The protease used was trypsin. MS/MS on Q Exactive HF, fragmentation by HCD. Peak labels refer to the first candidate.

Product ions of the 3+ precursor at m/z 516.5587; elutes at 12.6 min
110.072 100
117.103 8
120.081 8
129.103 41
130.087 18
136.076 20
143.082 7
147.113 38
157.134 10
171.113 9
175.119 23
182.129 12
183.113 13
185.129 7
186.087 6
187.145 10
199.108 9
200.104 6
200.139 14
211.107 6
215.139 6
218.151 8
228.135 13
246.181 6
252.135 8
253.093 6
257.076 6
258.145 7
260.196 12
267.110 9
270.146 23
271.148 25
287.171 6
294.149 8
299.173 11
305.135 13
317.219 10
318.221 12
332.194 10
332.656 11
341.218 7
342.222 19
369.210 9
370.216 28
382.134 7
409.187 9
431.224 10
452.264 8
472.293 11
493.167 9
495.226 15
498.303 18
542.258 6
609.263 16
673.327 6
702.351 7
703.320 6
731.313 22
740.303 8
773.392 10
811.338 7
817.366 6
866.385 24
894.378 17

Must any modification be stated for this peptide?
Yes, this peptide has oxidation on M12.

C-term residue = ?
K, that is, lysine.

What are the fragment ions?
- immonium H, 110.072
- y1-H2O, 129.103
- y1-NH3, 130.087
- y1, 147.113
- a2, 200.139
- b2-NH3, 211.107
- b2, 228.135
- y2, 294.149
- b5(2+), 305.135
- EHD internal, 382.134
- y4-CH4SO, 431.224
- y4, 495.226
- b5, 609.263
- y6-CH4SO, 673.327
- b6, 740.303
- b7, 811.338

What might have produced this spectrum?
* VQEHDMANQSNM[Oxidation]K 99%

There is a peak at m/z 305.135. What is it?
The signal at m/z 305.135 is annotated b5(2+): the first 5 residues (VQEHD), charge 2+.

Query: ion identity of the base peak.
The peak at m/z 110.072 is the ion immonium H, which here means the immonium ion of histidine.